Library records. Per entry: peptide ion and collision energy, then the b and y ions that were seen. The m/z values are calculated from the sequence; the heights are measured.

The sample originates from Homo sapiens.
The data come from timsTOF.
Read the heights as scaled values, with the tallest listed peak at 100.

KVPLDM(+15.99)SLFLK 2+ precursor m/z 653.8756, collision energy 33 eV
407.265 100 y3
607.381 42 y5
754.417 73 y6
787.402 59 b7
869.444 71 y7
982.528 51 y8
1047.554 50 b9
1079.581 43 y9
1178.649 47 y10

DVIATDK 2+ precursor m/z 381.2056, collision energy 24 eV
215.103 10 b2
262.140 17 y2
328.187 9 b3
363.187 7 y3
399.224 13 b4
434.225 66 y4
547.309 100 y5

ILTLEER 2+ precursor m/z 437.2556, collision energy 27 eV
304.162 32 y2
433.204 18 y3
546.288 24 y4
647.336 100 y5
760.420 25 y6

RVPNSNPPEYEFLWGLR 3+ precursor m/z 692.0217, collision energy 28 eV
345.224 100 y3
554.305 68 b5
644.388 75 y5
668.347 57 b6
703.859 76 y11++
715.839 63 b12++
791.456 9 y6
893.931 73 b15++
991.496 85 b9
1154.559 23 b10
1283.601 46 b11
1309.658 93 y10

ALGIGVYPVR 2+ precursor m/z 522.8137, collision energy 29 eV
242.150 21 b3
355.234 16 b4
371.240 14 y3
511.324 14 b6
534.303 28 y4
633.372 25 y5
690.393 100 y6
803.477 16 y7
860.499 23 y8

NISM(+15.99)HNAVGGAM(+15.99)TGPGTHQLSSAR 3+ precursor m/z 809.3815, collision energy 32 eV
527.275 94 y10++
606.310 100 y12++
661.363 26 y6
687.300 38 b14++
715.346 80 y14++
798.422 54 y7
821.902 71 y17++
857.420 70 y18++
883.391 48 b18++
883.409 45 b8
956.491 46 y9
1053.544 27 y10
1068.489 51 b11
1110.565 50 y11
1373.594 47 b14

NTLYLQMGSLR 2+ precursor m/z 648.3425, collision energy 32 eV
329.182 55 b3
432.257 90 y4
492.245 100 b4
605.329 67 b5
691.356 12 y6
804.440 73 y7
967.503 46 y8
1080.587 41 y9

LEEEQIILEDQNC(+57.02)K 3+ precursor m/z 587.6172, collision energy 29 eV
510.245 93 y8++
629.278 53 b5
664.272 36 y5
742.362 100 b6
793.315 43 y6
855.446 49 b7
906.399 43 y7
968.530 15 b8
1019.483 47 y8

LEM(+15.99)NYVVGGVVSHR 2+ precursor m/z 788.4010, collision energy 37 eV
399.210 26 y3
498.278 29 y4
504.212 22 b4
654.368 16 y6
667.276 37 b5
711.390 26 y7
766.344 34 b6
810.458 100 y8
865.412 26 b7
909.526 70 y9
1072.590 13 y10
1078.524 18 b10
1186.633 54 y11
1333.668 7 y12

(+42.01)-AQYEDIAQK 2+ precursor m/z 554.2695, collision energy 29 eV
275.171 100 y2
346.208 76 y3
459.293 46 y4
534.219 82 b4
574.320 74 y5
649.246 67 b5
703.362 52 y6
833.368 49 b7
866.425 55 y7
994.484 49 y8

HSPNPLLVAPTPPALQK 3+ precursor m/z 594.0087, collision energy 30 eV
323.669 66 b6++
380.211 64 b7++
426.253 53 y8++
429.745 56 b8++
436.194 25 b4
533.247 25 b5
556.345 31 y5
646.331 61 b6
653.398 66 y6
754.446 30 y7
759.415 27 b7
851.499 100 y8
922.536 47 y9
929.520 43 b9

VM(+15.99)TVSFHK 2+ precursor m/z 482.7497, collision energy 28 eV
284.172 47 y2
431.240 71 y3
518.272 100 y4
617.341 75 y5
718.388 94 y6
865.424 34 y7

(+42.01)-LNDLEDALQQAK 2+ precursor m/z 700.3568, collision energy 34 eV
270.145 32 b2
385.172 54 b3
474.267 61 y4
498.256 56 b4
587.351 57 y5
627.298 63 b5
658.388 39 y6
742.325 58 b6
773.415 100 y7
813.362 21 b7
902.458 89 y8
926.447 7 b8
1015.542 66 y9
1130.569 42 y10
1244.612 30 y11
1253.601 27 b11

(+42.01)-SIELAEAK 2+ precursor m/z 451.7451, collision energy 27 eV
347.193 65 y3
418.230 100 y4
531.314 96 y5
556.298 62 b5
660.356 59 y6
773.440 82 y7